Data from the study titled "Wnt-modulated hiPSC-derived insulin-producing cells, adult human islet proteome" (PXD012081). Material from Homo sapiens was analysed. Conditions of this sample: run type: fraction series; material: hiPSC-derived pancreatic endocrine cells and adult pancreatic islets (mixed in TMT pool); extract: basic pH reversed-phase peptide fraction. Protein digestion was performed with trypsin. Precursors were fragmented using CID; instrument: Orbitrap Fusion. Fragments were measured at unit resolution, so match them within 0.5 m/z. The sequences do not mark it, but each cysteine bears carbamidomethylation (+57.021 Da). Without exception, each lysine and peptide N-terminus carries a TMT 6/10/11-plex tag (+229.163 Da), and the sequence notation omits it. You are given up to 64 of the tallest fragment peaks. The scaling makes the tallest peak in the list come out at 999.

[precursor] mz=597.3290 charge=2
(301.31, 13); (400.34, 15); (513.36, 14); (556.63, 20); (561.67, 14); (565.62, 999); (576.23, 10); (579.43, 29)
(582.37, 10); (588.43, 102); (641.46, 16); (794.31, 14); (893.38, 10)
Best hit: AVLQSM[Oxidation]SGR
Estimated confidence: 90%
Elemental formula: C46[13C]4H89N14[15N]O16S
Theoretical neutral mass: 1192.6437 Da
Share of listed intensity explained: 9%
Bond coverage: 1 of 8
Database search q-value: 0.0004
Measured neutral mass: 1192.643 Da
Stretches of unproven order: A1-Q4, S5-R9
Assigned peaks: 588.43 = precursor-H2O²⁺, 641.46 = b4